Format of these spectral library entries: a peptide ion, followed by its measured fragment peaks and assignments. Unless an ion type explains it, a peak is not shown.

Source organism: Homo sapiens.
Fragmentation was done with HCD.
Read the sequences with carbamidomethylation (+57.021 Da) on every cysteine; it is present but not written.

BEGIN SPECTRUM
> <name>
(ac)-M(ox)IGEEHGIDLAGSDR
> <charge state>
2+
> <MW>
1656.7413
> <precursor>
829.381
"mass","norm. int.","ion"
"110.072","5","Imm-H"
"175.120","15","y1"
"190.054","26","b1"
"296.161","4","b3-CH4SO"
"300.157","9","internal-IGE"
"303.139","5","b2"
"360.159","8","b3"
"429.199","7","internal-IGEE"
"434.201","11","y4"
"489.203","3","b4"
"505.238","10","y5"
"520.762","19","y10++"
"576.278","5","y11-H2O++"
"585.282","6","y11++"
"618.324","28","y6"
"649.805","3","y12++"
"678.315","16","y13++"
"691.306","6","b6-CH4SO"
"727.313","4","a6"
"733.349","17","y7"
"734.857","21","y14++"
"748.331","4","b7-CH4SO"
"755.303","7","b6"
"797.382","100","precursor-CH4SO++"
"812.327","5","b7"
"820.376","15","precursor-H2O++"
"846.433","7","y8"
"861.413","4","b8-CH4SO"
"903.457","43","y9"
"925.410","5","b8"
"976.435","7","b9-CH4SO"
"1040.517","23","y10"
"1169.562","12","y11"
"1298.593","4","y12"
"1355.623","9","y13"
"1468.709","4","y14"
END SPECTRUM
Probability correct: 0.99

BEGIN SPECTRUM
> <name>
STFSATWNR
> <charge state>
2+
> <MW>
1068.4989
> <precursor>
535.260
"mass","norm. int.","ion"
"120.082","81","Imm-F"
"161.093","23","a2"
"171.078","9","b2-H2O"
"173.094","8","internal-AT"
"175.121","12","y1"
"189.088","20","b2"
"207.114","14","internal-FS-CO"
"217.099","5","internal-FS-H2O"
"235.110","13","internal-FS"
"272.138","4","y2-NH3"
"289.164","4","y2"
"318.147","16","b3-H2O"
"441.221","4","y7++"
"458.213","4","y3-NH3"
"475.246","19","y3"
"576.293","50","y4"
"647.329","59","y5"
"716.356","12","y6-H2O"
"734.362","100","y6"
"863.421","9","y7-H2O"
"881.432","69","y7"
END SPECTRUM
Probability correct: 0.99

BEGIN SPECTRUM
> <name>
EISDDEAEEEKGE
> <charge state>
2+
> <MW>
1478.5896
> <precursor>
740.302
"mass","norm. int.","ion"
"102.055","10","a1"
"201.087","8","internal-EA"
"203.066","11","internal-SD"
"205.082","6","y2"
"215.139","100","a2"
"225.123","12","b2-H2O"
"240.134","18","internal-EK-H2O"
"241.082","6","internal-EE-H2O"
"243.134","12","b2"
"245.077","10","internal-DE"
"258.145","5","internal-EK"
"259.092","8","internal-EE"
"300.083","6","internal-SDD-H2O"
"312.155","13","b3-H2O"
"316.114","7","internal-DEA"
"318.093","19","internal-SDD"
"330.130","5","internal-EAE"
"333.177","31","y3"
"360.104","5","internal-DDE"
"444.209","8","y4-H2O"
"447.136","7","internal-SDDE"
"459.172","5","internal-EAEE"
"462.219","13","y4"
"542.210","8","b5-H2O"
"573.252","9","y5-H2O"
"591.262","12","y5"
"702.295","6","y6-H2O"
"720.305","13","y6"
"791.342","15","y7"
"920.384","6","y8"
"1035.411","7","y9"
"1150.440","6","y10"
"1219.461","5","y11-H2O"
"1237.471","26","y11"
END SPECTRUM
Probability correct: 0.99

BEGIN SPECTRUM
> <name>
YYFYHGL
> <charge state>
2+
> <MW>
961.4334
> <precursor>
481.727
"mass","norm. int.","ion"
"110.072","16","Imm-H"
"120.082","3","Imm-F"
"136.076","100","Imm-Y"
"195.089","6","internal-HG"
"273.136","2","internal-YH-CO"
"283.146","2","internal-YF-CO"
"299.140","43","a2"
"301.130","9","internal-YH"
"308.174","2","y3-H2O"
"311.141","2","internal-YF"
"326.184","35","y3"
"327.136","4","b2"
"358.153","2","internal-YHG"
"448.200","17","internal-FYH"
"489.248","8","y4"
"505.224","3","internal-FYHG"
"611.268","3","internal-YFYH"
"636.317","18","y5"
"799.380","11","y6"
END SPECTRUM
Probability correct: 0.95

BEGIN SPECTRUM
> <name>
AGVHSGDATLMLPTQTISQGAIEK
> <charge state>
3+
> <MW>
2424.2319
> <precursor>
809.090
"mass","norm. int.","ion"
"104.054","65","Imm-M"
"110.072","24","Imm-H"
"129.103","34","y1-H2O"
"130.087","21","y1-NH3"
"147.114","35","y1"
"171.114","22","internal-PT-CO"
"199.109","24","internal-PT"
"258.146","25","y2-H2O"
"276.157","24","y2"
"309.158","25","internal-PTQ-H2O"
"327.168","29","internal-PTQ"
"389.241","21","y3"
"446.221","41","b10-H2O++"
"455.229","18","b10++"
"517.300","35","y5"
"627.842","22","y12-H2O++"
"628.337","34","y6-NH3"
"636.847","68","y12++"
"645.361","17","y6"
"732.393","86","y7"
"778.351","42","b9-H2O"
"796.360","38","b9"
"845.479","36","y8"
"891.434","44","b10-H2O"
"909.446","97","b10"
"946.525","45","y9"
"1040.489","100","b11"
"1074.582","19","y10"
"1153.571","64","b12"
"1272.686","65","y12"
END SPECTRUM
Probability correct: 0.99

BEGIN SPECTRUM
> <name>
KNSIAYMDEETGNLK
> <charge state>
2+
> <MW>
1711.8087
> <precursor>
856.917
"mass","norm. int.","ion"
"102.055","16","Imm-E"
"129.103","100","y1-H2O"
"136.076","42","Imm-Y"
"147.113","32","y1"
"173.129","17","internal-SI-CO"
"201.124","15","internal-SI"
"226.118","33","b2-NH3"
"243.145","18","b2"
"260.198","14","y2"
"315.167","17","internal-NSI"
"431.261","14","y4"
"497.272","12","b5-NH3"
"514.293","29","b5"
"532.309","31","y5"
"790.396","36","y7"
"847.910","17","precursor-H2O++"
"848.403","58","precursor-NH3++"
"905.420","48","y8"
"1036.458","40","y9"
"1199.523","49","y10"
"1270.573","90","y11"
"1383.652","14","y12"
"1453.625","13","b13"
"1584.724","13","y14"
END SPECTRUM
Probability correct: 0.99